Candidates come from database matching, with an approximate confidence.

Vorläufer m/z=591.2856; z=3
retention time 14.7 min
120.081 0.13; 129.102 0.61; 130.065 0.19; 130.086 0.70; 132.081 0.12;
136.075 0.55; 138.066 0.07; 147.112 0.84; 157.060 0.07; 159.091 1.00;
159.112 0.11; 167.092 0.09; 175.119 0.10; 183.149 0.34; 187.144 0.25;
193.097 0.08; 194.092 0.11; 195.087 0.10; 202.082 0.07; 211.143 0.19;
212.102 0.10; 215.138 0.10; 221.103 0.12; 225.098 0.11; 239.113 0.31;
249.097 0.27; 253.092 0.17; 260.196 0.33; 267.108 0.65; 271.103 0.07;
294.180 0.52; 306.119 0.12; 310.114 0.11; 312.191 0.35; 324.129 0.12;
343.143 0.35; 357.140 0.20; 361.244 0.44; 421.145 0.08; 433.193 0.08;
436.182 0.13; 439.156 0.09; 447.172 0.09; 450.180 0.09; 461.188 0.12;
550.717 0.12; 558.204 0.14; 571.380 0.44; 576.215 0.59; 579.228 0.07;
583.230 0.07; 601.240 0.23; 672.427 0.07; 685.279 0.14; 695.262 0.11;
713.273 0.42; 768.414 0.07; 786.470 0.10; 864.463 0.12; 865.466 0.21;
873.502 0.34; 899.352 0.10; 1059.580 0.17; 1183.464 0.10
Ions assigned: 129.102: y1-H2O+ | 130.086: y1-NH3+ | 147.112: y1+ | 159.091: immonium W | 167.092: int. GH-CO | 183.149: int. PI-CO | 187.144: int. IT-CO | 195.087: int. GH | 202.082: int. SN | 211.143: int. PI | 215.138: int. IT | 225.098: int. HD-CO | 239.113: a2+ | 249.097: b2-H2O+ | 253.092: int. HD | 260.196: y2+ | 267.108: b2+ | 294.180: int. TPI-H2O | 306.119: b3-H2O+ | 310.114: int. GHD | 312.191: int. TPI | 324.129: b3+ | 357.140: b6++ | 361.244: y3+ | 433.193: a4+ | 439.156: int. EGHD | 447.172: int. GHDH | 450.180: b7++ | 461.188: b4+ | 550.717: b9++ | 558.204: b5-H2O+ | 571.380: y5+ | 576.215: b5+ | 601.240: b10++ | 672.427: y6+ | 685.279: a6+ | 695.262: b6-H2O+ | 713.273: b6+ | 786.470: y7+ | 873.502: y8+ | 899.352: b7+ | 1059.580: y9+ | 1183.464: b10-H2O+
Ranking:
- HEGHDHWSNTPITIK (firm, 99%)
PTMs: none
Theoretical neutral mass: 1770.8438 Da
Intensity explained: 80%
Observed mass: 1770.835 Da
Specificity: one end was not made by the enzyme
Residues the ladder does not order: H1-E2, P11-I12

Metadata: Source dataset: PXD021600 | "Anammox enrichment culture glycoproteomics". Species in the dataset: Candidatus Kuenenia stuttgartensis and Candidatus Brocadia sapporoensis. Recorded for this sample: material: enrichment culture biomass. The digesting enzyme was trypsin. MS instrument: Q Exactive | fragmentation: HCD.